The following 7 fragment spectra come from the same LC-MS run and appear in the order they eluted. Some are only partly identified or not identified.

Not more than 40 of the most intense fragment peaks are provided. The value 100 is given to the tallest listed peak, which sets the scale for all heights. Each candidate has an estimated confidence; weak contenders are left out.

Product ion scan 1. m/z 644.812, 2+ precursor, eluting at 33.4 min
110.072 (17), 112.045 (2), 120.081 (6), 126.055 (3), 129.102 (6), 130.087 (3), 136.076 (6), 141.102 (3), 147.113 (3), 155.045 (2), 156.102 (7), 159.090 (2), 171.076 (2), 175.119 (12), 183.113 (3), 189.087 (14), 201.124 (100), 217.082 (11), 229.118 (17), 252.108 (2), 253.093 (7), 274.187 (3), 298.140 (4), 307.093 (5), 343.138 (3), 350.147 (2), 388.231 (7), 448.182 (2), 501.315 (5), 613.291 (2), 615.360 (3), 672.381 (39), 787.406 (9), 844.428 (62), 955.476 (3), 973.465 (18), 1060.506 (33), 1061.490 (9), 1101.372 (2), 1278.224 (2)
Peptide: DISEGDGNLNVR
Certainty: firm, 99%
Cleavages seen: 10 of 11
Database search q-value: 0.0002
From protein: Methyl-accepting chemotaxis protein (TPE_0434, S5ZS85)
Location: 341-352
Peaks accounted for: 175.12 y1, 274.19 y2, 388.23 y3, 501.32 y4, 615.36 y5, 672.38 y6, 787.41 y7, 844.43 y8, 973.47 y9, 1060.51 y10, 229.12 b2, 298.14 b3-H2O, 201.12 a2, 189.09 internal SE-CO, 217.08 internal SE

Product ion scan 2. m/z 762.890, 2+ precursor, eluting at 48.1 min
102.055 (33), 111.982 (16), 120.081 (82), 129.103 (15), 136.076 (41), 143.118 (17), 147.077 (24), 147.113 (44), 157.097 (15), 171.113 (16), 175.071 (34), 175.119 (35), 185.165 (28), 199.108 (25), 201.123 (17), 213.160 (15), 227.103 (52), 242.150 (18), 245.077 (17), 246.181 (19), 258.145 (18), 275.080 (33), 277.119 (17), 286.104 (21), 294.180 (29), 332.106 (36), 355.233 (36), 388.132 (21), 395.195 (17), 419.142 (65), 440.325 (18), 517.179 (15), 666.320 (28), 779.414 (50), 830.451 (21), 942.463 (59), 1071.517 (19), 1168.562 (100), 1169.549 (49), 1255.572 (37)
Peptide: VGISPEYLYQAER
Certainty: firm, 99%
Cleavages seen: 7 of 12
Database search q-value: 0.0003
From protein: Lysine--tRNA ligase (lysK, S6A0Z2)
Location: 126-138
Peaks accounted for: 175.12 y1, 666.32 y5, 779.41 y6, 942.46 y7, 1071.52 y8, 1168.56 y9, 157.10 b2, 129.10 a2, 258.15 internal GIS, 102.06 immonium E, 136.08 immonium Y

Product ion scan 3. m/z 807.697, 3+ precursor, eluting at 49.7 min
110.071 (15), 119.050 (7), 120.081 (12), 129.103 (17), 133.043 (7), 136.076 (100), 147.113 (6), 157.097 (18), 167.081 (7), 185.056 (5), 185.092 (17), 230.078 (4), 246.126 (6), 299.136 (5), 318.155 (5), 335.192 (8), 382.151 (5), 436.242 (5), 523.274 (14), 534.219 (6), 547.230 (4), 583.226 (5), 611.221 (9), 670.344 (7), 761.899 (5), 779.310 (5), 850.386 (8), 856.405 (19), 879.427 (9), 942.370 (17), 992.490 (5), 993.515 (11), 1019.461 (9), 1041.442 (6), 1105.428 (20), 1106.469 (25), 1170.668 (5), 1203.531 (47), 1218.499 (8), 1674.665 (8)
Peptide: DNPM[Oxidation]HPAYYLPSYGEFSTTSK
Certainty: firm, 99%
Cleavages seen: 13 of 20
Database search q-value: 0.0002
From protein: Alpha-2-macroglobulin domain-containing protein (TPE_2584, S6A540)
Location: 507-527
Peaks accounted for: 147.11 y1, 335.19 y3, 436.24 y4, 523.27 y5, 670.34 y6, 856.41 y8, 1019.46 y9, 1203.53 y11, 230.08 b2, 611.22 b5, 779.31 b7, 942.37 b8, 1105.43 b9, 129.10 y1-H2O, 1041.44 b9-CH4SO, 299.14 a3, 583.23 a5, 157.10 internal PS-CO, 167.08 internal PS-H2O, 185.09 internal PS, 382.15 internal PM[Oxidation]H, 534.22 internal PSYGE, 110.07 immonium H, 120.08 immonium F, 136.08 immonium Y

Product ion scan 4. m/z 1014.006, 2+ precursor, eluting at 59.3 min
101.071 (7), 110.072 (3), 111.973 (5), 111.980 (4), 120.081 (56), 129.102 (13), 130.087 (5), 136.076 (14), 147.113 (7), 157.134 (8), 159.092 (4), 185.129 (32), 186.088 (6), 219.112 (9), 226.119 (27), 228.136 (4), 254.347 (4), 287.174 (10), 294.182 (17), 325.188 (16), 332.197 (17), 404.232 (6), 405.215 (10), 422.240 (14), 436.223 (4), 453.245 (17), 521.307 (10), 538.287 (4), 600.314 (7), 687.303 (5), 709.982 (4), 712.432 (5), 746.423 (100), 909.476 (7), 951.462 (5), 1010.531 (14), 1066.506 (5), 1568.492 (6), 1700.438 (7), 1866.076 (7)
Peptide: IAFAGQNWETYPQVQFK
Certainty: firm, 99%
Cleavages seen: 9 of 16
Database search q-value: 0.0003
From protein: TPR domain-containing protein (TPE_2396, S5ZWS9)
Location: 211-227
Peaks accounted for: 147.11 y1, 294.18 y2, 422.24 y3, 521.31 y4, 746.42 y6, 909.48 y7, 1010.53 y8, 185.13 b2, 332.20 b3, 129.10 y1-H2O, 130.09 y1-NH3, 404.23 y3-H2O, 405.22 y3-NH3, 157.13 a2, 186.09 internal GQ, 219.11 internal AF, 226.12 internal PQ, 228.14 internal QV, 325.19 internal PQV, 453.25 internal PQVQ, 600.31 internal PQVQF, 101.07 immonium Q, 120.08 immonium F, 136.08 immonium Y, 159.09 immonium W

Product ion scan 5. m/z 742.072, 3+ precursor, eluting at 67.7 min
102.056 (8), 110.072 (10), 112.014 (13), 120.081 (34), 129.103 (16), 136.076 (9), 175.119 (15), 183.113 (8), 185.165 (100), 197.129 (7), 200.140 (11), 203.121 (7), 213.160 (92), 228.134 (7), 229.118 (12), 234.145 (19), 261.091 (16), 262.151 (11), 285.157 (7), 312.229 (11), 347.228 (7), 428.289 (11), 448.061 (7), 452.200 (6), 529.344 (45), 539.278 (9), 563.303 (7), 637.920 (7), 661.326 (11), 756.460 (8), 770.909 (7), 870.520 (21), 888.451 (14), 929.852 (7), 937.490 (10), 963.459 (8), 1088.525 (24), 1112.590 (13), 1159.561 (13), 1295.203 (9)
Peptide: EGASVLVLDEVGNANNLGAIIR
Certainty: tentative, 60%
Competing matches: other (tentative, 40%)
Peaks accounted for: 175.12 y1, 529.34 y5, 756.46 y7, 870.52 y8, 1112.59 b11, 539.28 b6-H2O, 102.06 a1

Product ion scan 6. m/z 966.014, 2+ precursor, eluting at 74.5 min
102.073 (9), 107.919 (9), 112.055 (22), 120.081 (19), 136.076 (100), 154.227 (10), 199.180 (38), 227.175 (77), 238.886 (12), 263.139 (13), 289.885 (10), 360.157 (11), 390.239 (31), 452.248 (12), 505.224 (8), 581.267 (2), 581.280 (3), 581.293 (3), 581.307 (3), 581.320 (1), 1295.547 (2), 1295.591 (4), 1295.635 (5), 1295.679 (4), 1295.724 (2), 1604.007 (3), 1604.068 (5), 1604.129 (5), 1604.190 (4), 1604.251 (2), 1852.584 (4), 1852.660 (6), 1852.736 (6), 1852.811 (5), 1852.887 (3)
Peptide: LLYVFGVSAESLAEFTGK
Certainty: good, 90%
Cleavages seen: 4 of 17
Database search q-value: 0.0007
From protein: YeeE/YedE family integral membrane protein (TPE_2674, S6A583)
Location: 315-332
Peaks accounted for: 452.25 y4, 581.29 y5, 227.18 b2, 390.24 b3, 199.18 a2, 263.14 internal YV, 120.08 immonium F, 136.08 immonium Y

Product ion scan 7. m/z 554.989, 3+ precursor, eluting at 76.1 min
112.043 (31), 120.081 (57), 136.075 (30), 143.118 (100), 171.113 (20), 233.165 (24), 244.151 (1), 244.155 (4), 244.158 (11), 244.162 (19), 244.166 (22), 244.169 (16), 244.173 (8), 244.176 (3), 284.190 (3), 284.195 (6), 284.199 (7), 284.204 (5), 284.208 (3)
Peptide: GILFYDITGILVNPK
Certainty: tentative, 60%
Competing matches: other (tentative, 40%)
Peaks accounted for: 244.17 y2, 171.11 b2, 284.20 b3, 143.12 a2, 120.08 immonium F, 136.08 immonium Y

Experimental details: Experimental condition: organism: Treponema pedis; material: cell pellet. The proteins were cleaved with trypsin. Measured on Q Exactive.